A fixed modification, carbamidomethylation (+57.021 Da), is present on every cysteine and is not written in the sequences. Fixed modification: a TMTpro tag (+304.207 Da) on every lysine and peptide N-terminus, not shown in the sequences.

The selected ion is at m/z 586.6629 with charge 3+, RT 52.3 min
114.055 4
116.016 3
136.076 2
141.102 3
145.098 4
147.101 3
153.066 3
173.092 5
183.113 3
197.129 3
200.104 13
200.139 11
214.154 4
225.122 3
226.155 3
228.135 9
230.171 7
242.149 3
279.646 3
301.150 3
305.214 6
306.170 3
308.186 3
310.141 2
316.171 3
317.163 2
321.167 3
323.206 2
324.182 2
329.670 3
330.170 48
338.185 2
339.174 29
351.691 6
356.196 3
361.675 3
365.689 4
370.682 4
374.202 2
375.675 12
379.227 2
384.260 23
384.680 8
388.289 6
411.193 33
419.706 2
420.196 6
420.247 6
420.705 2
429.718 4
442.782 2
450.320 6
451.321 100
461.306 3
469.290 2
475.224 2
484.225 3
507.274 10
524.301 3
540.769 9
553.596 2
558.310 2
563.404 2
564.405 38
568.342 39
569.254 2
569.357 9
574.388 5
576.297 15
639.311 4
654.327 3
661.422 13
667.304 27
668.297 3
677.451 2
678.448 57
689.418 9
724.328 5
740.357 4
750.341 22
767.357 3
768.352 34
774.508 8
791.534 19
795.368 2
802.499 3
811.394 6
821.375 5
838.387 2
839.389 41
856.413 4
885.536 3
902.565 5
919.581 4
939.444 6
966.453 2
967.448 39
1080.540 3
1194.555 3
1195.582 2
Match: DSCTAQLNIK, probability 99%
Formula: C62[13C]14H130N16[15N]4O24S | Error: +1.7 ppm | Share of listed intensity explained: 55% | Source protein: Titin (TTN, Q8WZ42) | Organism: Homo sapiens | Precursor neutral mass: 1756.967 Da | Residues the ladder does not order: D1-S2
Interpreted peaks:
- 451.321: y(1)
- 678.448: y(3)
- 839.389: b(5)
- 967.448: b(6)
- 564.405: y(2)
- 768.352: b(4)
- 667.304: b(3)
- 750.341: b(4)-H2O
- 791.534: y(4)
- 661.422: y(3)-NH3
- 200.104: internal AQ
- 200.139: internal LN-CO
- 507.274: b(2)
- 228.135: internal LN
- 774.508: y(4)-NH3
- 305.214: tag ion
- 811.394: a(5)
- 939.444: a(6)
- 902.565: y(5)-NH3
- 821.375: b(5)-H2O
- 173.092: internal TA
- 639.311: a(3)
- 740.357: a(4)
- 214.154: internal QL-CO
- 145.098: internal TA-CO
- 668.297: b(3) M+1
- 301.150: internal TAQ
- 356.196: internal QLN
- 1080.540: b(7)
- 242.149: internal QL

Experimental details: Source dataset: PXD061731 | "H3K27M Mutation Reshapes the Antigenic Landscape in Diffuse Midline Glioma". Sample source (organism): Homo sapiens. Conditions of this sample: strain: BT245; material: cells; genotype: H3K27M mutant (parental); health: diffuse midline glioma, H3K27-altered; treatment: untreated; medium: tumour stem medium; extract: HLA class I immunoprecipitation (W6/32). enzyme=trypsin. For these measurements the instrument was Orbitrap Exploris 480 and fragmentation was done by HCD.